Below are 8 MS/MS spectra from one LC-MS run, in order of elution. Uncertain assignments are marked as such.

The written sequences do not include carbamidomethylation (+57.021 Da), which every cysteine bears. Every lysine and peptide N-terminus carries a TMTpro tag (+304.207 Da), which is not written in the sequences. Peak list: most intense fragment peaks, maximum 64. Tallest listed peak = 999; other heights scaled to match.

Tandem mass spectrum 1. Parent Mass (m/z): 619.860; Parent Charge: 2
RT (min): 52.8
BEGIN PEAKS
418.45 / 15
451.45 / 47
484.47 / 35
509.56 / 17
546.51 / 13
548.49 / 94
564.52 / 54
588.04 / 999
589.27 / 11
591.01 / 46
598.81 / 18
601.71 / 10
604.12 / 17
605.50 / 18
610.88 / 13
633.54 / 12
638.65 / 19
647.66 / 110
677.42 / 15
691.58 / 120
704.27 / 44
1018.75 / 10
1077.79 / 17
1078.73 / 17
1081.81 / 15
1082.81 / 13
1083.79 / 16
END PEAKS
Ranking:
  ASLDLM[Oxidation]IR (0.60)
  something else (0.40)
Fragment annotation:
BEGIN PEAKS
418.45 / 15 [?]
451.45 / 47 [?]
484.47 / 35 [?]
509.56 / 17 [?]
546.51 / 13 [?]
548.49 / 94 [a3 or y4]
564.52 / 54 [?]
588.04 / 999 [?]
589.27 / 11 [?]
591.01 / 46 [?]
598.81 / 18 [?]
601.71 / 10 [?]
604.12 / 17 [?]
605.50 / 18 [?]
610.88 / 13 [?]
633.54 / 12 [?]
638.65 / 19 [?]
647.66 / 110 [?]
677.42 / 15 [?]
691.58 / 120 [b4]
704.27 / 44 [?]
1018.75 / 10 [?]
1077.79 / 17 [?]
1078.73 / 17 [?]
1081.81 / 15 [?]
1082.81 / 13 [?]
1083.79 / 16 [?]
END PEAKS

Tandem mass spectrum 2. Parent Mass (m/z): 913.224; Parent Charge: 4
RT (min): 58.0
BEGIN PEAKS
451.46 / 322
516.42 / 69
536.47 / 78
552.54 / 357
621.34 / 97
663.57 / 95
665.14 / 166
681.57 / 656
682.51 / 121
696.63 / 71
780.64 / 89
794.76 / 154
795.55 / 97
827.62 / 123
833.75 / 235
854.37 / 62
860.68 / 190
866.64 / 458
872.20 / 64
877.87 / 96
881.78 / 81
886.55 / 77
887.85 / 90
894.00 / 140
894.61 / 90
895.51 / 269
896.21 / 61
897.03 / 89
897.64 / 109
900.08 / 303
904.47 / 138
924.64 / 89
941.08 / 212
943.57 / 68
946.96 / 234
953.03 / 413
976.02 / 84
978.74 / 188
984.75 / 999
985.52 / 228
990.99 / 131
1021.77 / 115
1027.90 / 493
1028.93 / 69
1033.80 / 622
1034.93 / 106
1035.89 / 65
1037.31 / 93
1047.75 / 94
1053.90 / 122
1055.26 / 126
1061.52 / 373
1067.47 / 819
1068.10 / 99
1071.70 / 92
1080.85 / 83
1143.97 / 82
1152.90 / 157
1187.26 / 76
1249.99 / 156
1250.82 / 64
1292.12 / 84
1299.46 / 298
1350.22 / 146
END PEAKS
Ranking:
  SCSGVEFSTSGSSNTDTGKVTGTLETK (0.99)
Fragment annotation:
BEGIN PEAKS
451.46 / 322 [y1]
516.42 / 69 [?]
536.47 / 78 [b7^2]
552.54 / 357 [y2 or b2]
621.34 / 97 [?]
663.57 / 95 [y3-18]
665.14 / 166 [?]
681.57 / 656 [y3]
682.51 / 121 [y3 isotope]
696.63 / 71 [b4]
780.64 / 89 [b13-18^2]
794.76 / 154 [y4]
795.55 / 97 [?]
827.62 / 123 [?]
833.75 / 235 [?]
854.37 / 62 [?]
860.68 / 190 [?]
866.64 / 458 [?]
872.20 / 64 [y11^2]
877.87 / 96 [?]
881.78 / 81 [?]
886.55 / 77 [?]
887.85 / 90 [?]
894.00 / 140 [?]
894.61 / 90 [?]
895.51 / 269 [y5]
896.21 / 61 [?]
897.03 / 89 [b15^2]
897.64 / 109 [?]
900.08 / 303 [?]
904.47 / 138 [?]
924.64 / 89 [b6]
941.08 / 212 [?]
943.57 / 68 [?]
946.96 / 234 [?]
953.03 / 413 [?]
976.02 / 84 [?]
978.74 / 188 [?]
984.75 / 999 [?]
985.52 / 228 [?]
990.99 / 131 [?]
1021.77 / 115 [?]
1027.90 / 493 [?]
1028.93 / 69 [?]
1033.80 / 622 [b18^2]
1034.93 / 106 [?]
1035.89 / 65 [?]
1037.31 / 93 [y14^2]
1047.75 / 94 [?]
1053.90 / 122 [y7]
1055.26 / 126 [?]
1061.52 / 373 [?]
1067.47 / 819 [?]
1068.10 / 99 [?]
1071.70 / 92 [b7]
1080.85 / 83 [y15^2]
1143.97 / 82 [y17-18^2]
1152.90 / 157 [y8 or y17^2]
1187.26 / 76 [y18-18^2]
1249.99 / 156 [b19^2]
1250.82 / 64 [?]
1292.12 / 84 [?]
1299.46 / 298 [b20^2]
1350.22 / 146 [?]
END PEAKS

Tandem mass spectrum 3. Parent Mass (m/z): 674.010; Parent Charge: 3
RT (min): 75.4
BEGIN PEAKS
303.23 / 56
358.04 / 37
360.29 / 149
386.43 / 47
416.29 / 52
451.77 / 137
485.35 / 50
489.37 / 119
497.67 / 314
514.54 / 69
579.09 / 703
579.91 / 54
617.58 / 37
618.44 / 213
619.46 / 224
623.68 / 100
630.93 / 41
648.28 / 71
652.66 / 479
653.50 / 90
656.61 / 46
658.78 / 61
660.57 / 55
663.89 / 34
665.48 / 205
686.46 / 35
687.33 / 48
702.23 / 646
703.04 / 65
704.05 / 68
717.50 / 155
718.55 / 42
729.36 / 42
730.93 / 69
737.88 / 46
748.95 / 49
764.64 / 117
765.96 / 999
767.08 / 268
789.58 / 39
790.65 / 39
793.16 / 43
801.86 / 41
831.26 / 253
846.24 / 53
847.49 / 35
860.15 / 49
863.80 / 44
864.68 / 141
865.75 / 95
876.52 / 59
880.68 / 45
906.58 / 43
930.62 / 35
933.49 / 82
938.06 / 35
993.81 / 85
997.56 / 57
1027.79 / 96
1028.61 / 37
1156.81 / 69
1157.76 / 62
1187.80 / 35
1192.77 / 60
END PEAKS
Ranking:
  ASGVTCLYFVEEGQR (0.99)
Fragment annotation:
BEGIN PEAKS
303.23 / 56 [y2]
358.04 / 37 [?]
360.29 / 149 [y3]
386.43 / 47 [?]
416.29 / 52 [?]
451.77 / 137 [?]
485.35 / 50 [?]
489.37 / 119 [y4]
497.67 / 314 [b7^2]
514.54 / 69 [y8^2]
579.09 / 703 [b8^2]
579.91 / 54 [?]
617.58 / 37 [?]
618.44 / 213 [y5]
619.46 / 224 [b4]
623.68 / 100 [?]
630.93 / 41 [?]
648.28 / 71 [?]
652.66 / 479 [b9^2]
653.50 / 90 [?]
656.61 / 46 [?]
658.78 / 61 [?]
660.57 / 55 [?]
663.89 / 34 [?]
665.48 / 205 [?]
686.46 / 35 [?]
687.33 / 48 [?]
702.23 / 646 [b10^2]
703.04 / 65 [?]
704.05 / 68 [?]
717.50 / 155 [y6]
718.55 / 42 [y6 isotope]
729.36 / 42 [?]
730.93 / 69 [?]
737.88 / 46 [?]
748.95 / 49 [?]
764.64 / 117 [?]
765.96 / 999 [?]
767.08 / 268 [?]
789.58 / 39 [?]
790.65 / 39 [?]
793.16 / 43 [?]
801.86 / 41 [?]
831.26 / 253 [b12^2]
846.24 / 53 [?]
847.49 / 35 [y7-17]
860.15 / 49 [?]
863.80 / 44 [?]
864.68 / 141 [y7]
865.75 / 95 [y7 isotope]
876.52 / 59 [?]
880.68 / 45 [b6]
906.58 / 43 [?]
930.62 / 35 [?]
933.49 / 82 [?]
938.06 / 35 [?]
993.81 / 85 [b7]
997.56 / 57 [?]
1027.79 / 96 [?]
1028.61 / 37 [?]
1156.81 / 69 [b8]
1157.76 / 62 [b8 isotope]
1187.80 / 35 [?]
1192.77 / 60 [?]
END PEAKS

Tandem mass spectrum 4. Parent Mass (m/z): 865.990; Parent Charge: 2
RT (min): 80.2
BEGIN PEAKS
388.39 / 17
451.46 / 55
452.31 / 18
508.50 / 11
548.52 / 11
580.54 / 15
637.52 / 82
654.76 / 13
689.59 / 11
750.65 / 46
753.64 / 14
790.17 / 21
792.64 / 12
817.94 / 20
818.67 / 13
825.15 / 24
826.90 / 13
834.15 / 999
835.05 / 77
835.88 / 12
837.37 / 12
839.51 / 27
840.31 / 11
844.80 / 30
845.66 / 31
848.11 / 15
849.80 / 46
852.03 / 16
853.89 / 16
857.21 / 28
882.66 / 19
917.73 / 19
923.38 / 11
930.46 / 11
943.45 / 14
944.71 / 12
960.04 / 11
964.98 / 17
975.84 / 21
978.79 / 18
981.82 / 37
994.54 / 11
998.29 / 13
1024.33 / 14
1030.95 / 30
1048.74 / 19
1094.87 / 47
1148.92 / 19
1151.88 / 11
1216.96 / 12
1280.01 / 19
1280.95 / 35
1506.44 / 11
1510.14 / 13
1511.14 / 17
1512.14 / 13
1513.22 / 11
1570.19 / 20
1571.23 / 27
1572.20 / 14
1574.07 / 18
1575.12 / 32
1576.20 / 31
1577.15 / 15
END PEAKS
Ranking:
  M[Oxidation]MGLEVLGEK (0.95)
Fragment annotation:
BEGIN PEAKS
388.39 / 17 [?]
451.46 / 55 [y1]
452.31 / 18 [y1 isotope]
508.50 / 11 [?]
548.52 / 11 [?]
580.54 / 15 [?]
637.52 / 82 [y3]
654.76 / 13 [?]
689.59 / 11 [?]
750.65 / 46 [y4]
753.64 / 14 [?]
790.17 / 21 [?]
792.64 / 12 [?]
817.94 / 20 [?]
818.67 / 13 [?]
825.15 / 24 [?]
826.90 / 13 [?]
834.15 / 999 [?]
835.05 / 77 [?]
835.88 / 12 [?]
837.37 / 12 [?]
839.51 / 27 [?]
840.31 / 11 [?]
844.80 / 30 [?]
845.66 / 31 [?]
848.11 / 15 [?]
849.80 / 46 [y5]
852.03 / 16 [?]
853.89 / 16 [?]
857.21 / 28 [precursor-18^2]
882.66 / 19 [?]
917.73 / 19 [?]
923.38 / 11 [?]
930.46 / 11 [?]
943.45 / 14 [?]
944.71 / 12 [?]
960.04 / 11 [?]
964.98 / 17 [?]
975.84 / 21 [?]
978.79 / 18 [?]
981.82 / 37 [b6]
994.54 / 11 [?]
998.29 / 13 [?]
1024.33 / 14 [?]
1030.95 / 30 [?]
1048.74 / 19 [?]
1094.87 / 47 [b7]
1148.92 / 19 [?]
1151.88 / 11 [?]
1216.96 / 12 [?]
1280.01 / 19 [?]
1280.95 / 35 [b9]
1506.44 / 11 [?]
1510.14 / 13 [?]
1511.14 / 17 [?]
1512.14 / 13 [?]
1513.22 / 11 [?]
1570.19 / 20 [?]
1571.23 / 27 [?]
1572.20 / 14 [?]
1574.07 / 18 [?]
1575.12 / 32 [?]
1576.20 / 31 [?]
1577.15 / 15 [?]
END PEAKS

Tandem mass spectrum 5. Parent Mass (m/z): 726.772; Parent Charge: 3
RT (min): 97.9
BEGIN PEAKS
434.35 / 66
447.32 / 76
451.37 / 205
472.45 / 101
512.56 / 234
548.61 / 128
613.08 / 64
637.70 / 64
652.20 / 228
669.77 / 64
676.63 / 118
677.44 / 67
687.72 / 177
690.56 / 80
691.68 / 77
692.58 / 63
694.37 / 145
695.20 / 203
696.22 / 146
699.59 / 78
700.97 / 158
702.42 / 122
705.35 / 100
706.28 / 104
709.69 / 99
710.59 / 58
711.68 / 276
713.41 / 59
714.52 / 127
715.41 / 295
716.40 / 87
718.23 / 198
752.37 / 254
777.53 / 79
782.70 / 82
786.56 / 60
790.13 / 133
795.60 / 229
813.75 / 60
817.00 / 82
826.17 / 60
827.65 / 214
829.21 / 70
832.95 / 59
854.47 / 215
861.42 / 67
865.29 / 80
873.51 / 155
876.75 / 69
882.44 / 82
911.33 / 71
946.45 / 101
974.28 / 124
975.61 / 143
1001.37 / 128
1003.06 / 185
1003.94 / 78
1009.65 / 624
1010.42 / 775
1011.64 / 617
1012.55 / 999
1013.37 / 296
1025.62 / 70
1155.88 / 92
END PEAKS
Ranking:
  ELEAEGVKLELALR (0.90)
Fragment annotation:
BEGIN PEAKS
434.35 / 66 [b1]
447.32 / 76 [?]
451.37 / 205 [?]
472.45 / 101 [y4]
512.56 / 234 [?]
548.61 / 128 [?]
613.08 / 64 [?]
637.70 / 64 [?]
652.20 / 228 [y9^2]
669.77 / 64 [?]
676.63 / 118 [?]
677.44 / 67 [?]
687.72 / 177 [?]
690.56 / 80 [?]
691.68 / 77 [?]
692.58 / 63 [?]
694.37 / 145 [?]
695.20 / 203 [?]
696.22 / 146 [?]
699.59 / 78 [?]
700.97 / 158 [?]
702.42 / 122 [?]
705.35 / 100 [?]
706.28 / 104 [?]
709.69 / 99 [?]
710.59 / 58 [?]
711.68 / 276 [?]
713.41 / 59 [?]
714.52 / 127 [y6]
715.41 / 295 [?]
716.40 / 87 [?]
718.23 / 198 [?]
752.37 / 254 [y11^2]
777.53 / 79 [?]
782.70 / 82 [?]
786.56 / 60 [?]
790.13 / 133 [?]
795.60 / 229 [?]
813.75 / 60 [?]
817.00 / 82 [?]
826.17 / 60 [?]
827.65 / 214 [?]
829.21 / 70 [?]
832.95 / 59 [?]
854.47 / 215 [b10^2]
861.42 / 67 [?]
865.29 / 80 [?]
873.51 / 155 [y13^2]
876.75 / 69 [?]
882.44 / 82 [?]
911.33 / 71 [?]
946.45 / 101 [b12^2]
974.28 / 124 [?]
975.61 / 143 [?]
1001.37 / 128 [?]
1003.06 / 185 [b13^2]
1003.94 / 78 [?]
1009.65 / 624 [?]
1010.42 / 775 [?]
1011.64 / 617 [?]
1012.55 / 999 [?]
1013.37 / 296 [?]
1025.62 / 70 [?]
1155.88 / 92 [?]
END PEAKS

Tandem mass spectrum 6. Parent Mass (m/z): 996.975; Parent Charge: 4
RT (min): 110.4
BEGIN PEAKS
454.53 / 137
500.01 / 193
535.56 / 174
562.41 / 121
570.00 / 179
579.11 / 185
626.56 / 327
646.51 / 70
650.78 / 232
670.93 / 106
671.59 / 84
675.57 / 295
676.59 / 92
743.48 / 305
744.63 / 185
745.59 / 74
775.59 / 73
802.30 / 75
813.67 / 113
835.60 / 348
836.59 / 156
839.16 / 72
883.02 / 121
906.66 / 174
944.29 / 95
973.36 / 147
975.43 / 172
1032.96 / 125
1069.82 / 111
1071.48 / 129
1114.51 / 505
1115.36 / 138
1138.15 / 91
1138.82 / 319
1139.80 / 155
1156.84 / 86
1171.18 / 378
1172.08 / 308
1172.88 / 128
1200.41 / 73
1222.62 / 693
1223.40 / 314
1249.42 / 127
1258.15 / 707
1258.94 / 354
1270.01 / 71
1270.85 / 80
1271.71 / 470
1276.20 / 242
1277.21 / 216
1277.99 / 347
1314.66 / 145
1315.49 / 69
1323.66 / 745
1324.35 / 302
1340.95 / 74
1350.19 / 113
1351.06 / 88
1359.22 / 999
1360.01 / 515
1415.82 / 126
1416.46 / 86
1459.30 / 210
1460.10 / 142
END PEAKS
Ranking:
  EAGICYASIAMATDYDCWKEHEEAVSVDR (0.99)
Fragment annotation:
BEGIN PEAKS
454.53 / 137 [?]
500.01 / 193 [?]
535.56 / 174 [?]
562.41 / 121 [b3]
570.00 / 179 [?]
579.11 / 185 [?]
626.56 / 327 [?]
646.51 / 70 [y6]
650.78 / 232 [?]
670.93 / 106 [?]
671.59 / 84 [?]
675.57 / 295 [b4]
676.59 / 92 [b4 isotope]
743.48 / 305 [?]
744.63 / 185 [?]
745.59 / 74 [?]
775.59 / 73 [?]
802.30 / 75 [y11^2]
813.67 / 113 [?]
835.60 / 348 [b5]
836.59 / 156 [b5 isotope]
839.16 / 72 [y18^3]
883.02 / 121 [?]
906.66 / 174 [?]
944.29 / 95 [?]
973.36 / 147 [?]
975.43 / 172 [?]
1032.96 / 125 [y14^2]
1069.82 / 111 [?]
1071.48 / 129 [?]
1114.51 / 505 [y15^2]
1115.36 / 138 [?]
1138.15 / 91 [?]
1138.82 / 319 [?]
1139.80 / 155 [?]
1156.84 / 86 [?]
1171.18 / 378 [?]
1172.08 / 308 [?]
1172.88 / 128 [?]
1200.41 / 73 [?]
1222.62 / 693 [?]
1223.40 / 314 [?]
1249.42 / 127 [?]
1258.15 / 707 [?]
1258.94 / 354 [?]
1270.01 / 71 [?]
1270.85 / 80 [?]
1271.71 / 470 [?]
1276.20 / 242 [?]
1277.21 / 216 [?]
1277.99 / 347 [?]
1314.66 / 145 [?]
1315.49 / 69 [?]
1323.66 / 745 [?]
1324.35 / 302 [?]
1340.95 / 74 [b10]
1350.19 / 113 [?]
1351.06 / 88 [?]
1359.22 / 999 [?]
1360.01 / 515 [?]
1415.82 / 126 [?]
1416.46 / 86 [?]
1459.30 / 210 [?]
1460.10 / 142 [?]
END PEAKS

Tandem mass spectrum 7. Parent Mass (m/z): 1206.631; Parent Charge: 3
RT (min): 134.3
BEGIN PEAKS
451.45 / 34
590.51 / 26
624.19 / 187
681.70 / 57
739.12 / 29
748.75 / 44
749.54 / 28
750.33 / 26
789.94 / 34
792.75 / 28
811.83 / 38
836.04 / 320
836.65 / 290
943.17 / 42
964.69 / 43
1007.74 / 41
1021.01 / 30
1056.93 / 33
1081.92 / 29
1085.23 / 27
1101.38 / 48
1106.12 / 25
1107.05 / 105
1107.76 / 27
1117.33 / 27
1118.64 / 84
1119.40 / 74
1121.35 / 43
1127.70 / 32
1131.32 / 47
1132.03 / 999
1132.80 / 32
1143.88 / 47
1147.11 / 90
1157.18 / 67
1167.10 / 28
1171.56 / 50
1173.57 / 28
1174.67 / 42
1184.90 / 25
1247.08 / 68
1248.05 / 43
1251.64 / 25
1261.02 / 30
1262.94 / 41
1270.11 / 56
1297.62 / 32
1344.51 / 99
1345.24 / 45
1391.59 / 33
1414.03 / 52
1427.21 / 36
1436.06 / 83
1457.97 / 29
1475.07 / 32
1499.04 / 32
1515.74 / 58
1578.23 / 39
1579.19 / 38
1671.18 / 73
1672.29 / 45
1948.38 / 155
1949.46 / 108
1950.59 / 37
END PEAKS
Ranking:
  GLDIPEVDWIVQYDPPDDPKEYIHR (0.90)
Fragment annotation:
BEGIN PEAKS
451.45 / 34 [?]
590.51 / 26 [?]
624.19 / 187 [y7^2]
681.70 / 57 [y8^2]
739.12 / 29 [?]
748.75 / 44 [?]
749.54 / 28 [?]
750.33 / 26 [?]
789.94 / 34 [?]
792.75 / 28 [?]
811.83 / 38 [?]
836.04 / 320 [?]
836.65 / 290 [?]
943.17 / 42 [?]
964.69 / 43 [?]
1007.74 / 41 [?]
1021.01 / 30 [?]
1056.93 / 33 [?]
1081.92 / 29 [?]
1085.23 / 27 [?]
1101.38 / 48 [?]
1106.12 / 25 [?]
1107.05 / 105 [?]
1107.76 / 27 [?]
1117.33 / 27 [?]
1118.64 / 84 [?]
1119.40 / 74 [?]
1121.35 / 43 [?]
1127.70 / 32 [?]
1131.32 / 47 [?]
1132.03 / 999 [y6-18]
1132.80 / 32 [?]
1143.88 / 47 [b8]
1147.11 / 90 [?]
1157.18 / 67 [?]
1167.10 / 28 [?]
1171.56 / 50 [?]
1173.57 / 28 [?]
1174.67 / 42 [?]
1184.90 / 25 [?]
1247.08 / 68 [y7]
1248.05 / 43 [y7 isotope]
1251.64 / 25 [?]
1261.02 / 30 [?]
1262.94 / 41 [?]
1270.11 / 56 [?]
1297.62 / 32 [?]
1344.51 / 99 [?]
1345.24 / 45 [?]
1391.59 / 33 [?]
1414.03 / 52 [?]
1427.21 / 36 [?]
1436.06 / 83 [?]
1457.97 / 29 [?]
1475.07 / 32 [?]
1499.04 / 32 [?]
1515.74 / 58 [?]
1578.23 / 39 [?]
1579.19 / 38 [?]
1671.18 / 73 [y11]
1672.29 / 45 [y11 isotope]
1948.38 / 155 [b14]
1949.46 / 108 [b14 isotope]
1950.59 / 37 [?]
END PEAKS

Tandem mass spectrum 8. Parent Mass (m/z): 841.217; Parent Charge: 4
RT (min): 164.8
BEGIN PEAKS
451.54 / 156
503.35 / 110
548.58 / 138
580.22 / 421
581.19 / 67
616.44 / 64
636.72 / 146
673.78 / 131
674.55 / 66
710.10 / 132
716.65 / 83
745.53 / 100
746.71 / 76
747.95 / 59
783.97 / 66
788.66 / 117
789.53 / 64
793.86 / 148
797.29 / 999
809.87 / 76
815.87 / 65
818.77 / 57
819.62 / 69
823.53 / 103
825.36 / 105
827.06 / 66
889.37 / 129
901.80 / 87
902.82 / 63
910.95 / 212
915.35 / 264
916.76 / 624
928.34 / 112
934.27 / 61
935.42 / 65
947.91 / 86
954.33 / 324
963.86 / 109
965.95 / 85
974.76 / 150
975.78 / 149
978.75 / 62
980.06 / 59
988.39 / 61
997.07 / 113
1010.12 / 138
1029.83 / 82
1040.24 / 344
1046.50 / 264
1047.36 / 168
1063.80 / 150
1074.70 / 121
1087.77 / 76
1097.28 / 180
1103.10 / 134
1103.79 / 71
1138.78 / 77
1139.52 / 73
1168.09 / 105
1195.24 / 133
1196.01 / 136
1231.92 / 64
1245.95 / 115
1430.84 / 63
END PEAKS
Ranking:
  LLEQLQEIGQEKEQLTQELQEAR (0.90)
Fragment annotation:
BEGIN PEAKS
451.54 / 156 [?]
503.35 / 110 [y4 or a2]
548.58 / 138 [?]
580.22 / 421 [b7^2]
581.19 / 67 [?]
616.44 / 64 [y5]
636.72 / 146 [?]
673.78 / 131 [?]
674.55 / 66 [?]
710.10 / 132 [?]
716.65 / 83 [?]
745.53 / 100 [y6]
746.71 / 76 [?]
747.95 / 59 [?]
783.97 / 66 [?]
788.66 / 117 [b4]
789.53 / 64 [b4 isotope]
793.86 / 148 [b11^2]
797.29 / 999 [?]
809.87 / 76 [?]
815.87 / 65 [?]
818.77 / 57 [?]
819.62 / 69 [?]
823.53 / 103 [?]
825.36 / 105 [?]
827.06 / 66 [?]
889.37 / 129 [y12^2]
901.80 / 87 [y20^3 or b5]
902.82 / 63 [?]
910.95 / 212 [?]
915.35 / 264 [?]
916.76 / 624 [?]
928.34 / 112 [?]
934.27 / 61 [?]
935.42 / 65 [?]
947.91 / 86 [?]
954.33 / 324 [?]
963.86 / 109 [?]
965.95 / 85 [?]
974.76 / 150 [?]
975.78 / 149 [?]
978.75 / 62 [?]
980.06 / 59 [?]
988.39 / 61 [?]
997.07 / 113 [?]
1010.12 / 138 [?]
1029.83 / 82 [?]
1040.24 / 344 [?]
1046.50 / 264 [y15^2]
1047.36 / 168 [?]
1063.80 / 150 [?]
1074.70 / 121 [?]
1087.77 / 76 [y9]
1097.28 / 180 [?]
1103.10 / 134 [?]
1103.79 / 71 [?]
1138.78 / 77 [?]
1139.52 / 73 [?]
1168.09 / 105 [?]
1195.24 / 133 [?]
1196.01 / 136 [?]
1231.92 / 64 [?]
1245.95 / 115 [?]
1430.84 / 63 [?]
END PEAKS

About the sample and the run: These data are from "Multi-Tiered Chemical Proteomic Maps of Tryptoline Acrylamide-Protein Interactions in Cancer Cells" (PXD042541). This sample is of Homo sapiens origin. Sample details: strain: Ramos; material: cells. The enzyme used for digestion was trypsin. The data were collected using CID fragmentation. The fragment scans are low resolution (about ±0.5 m/z).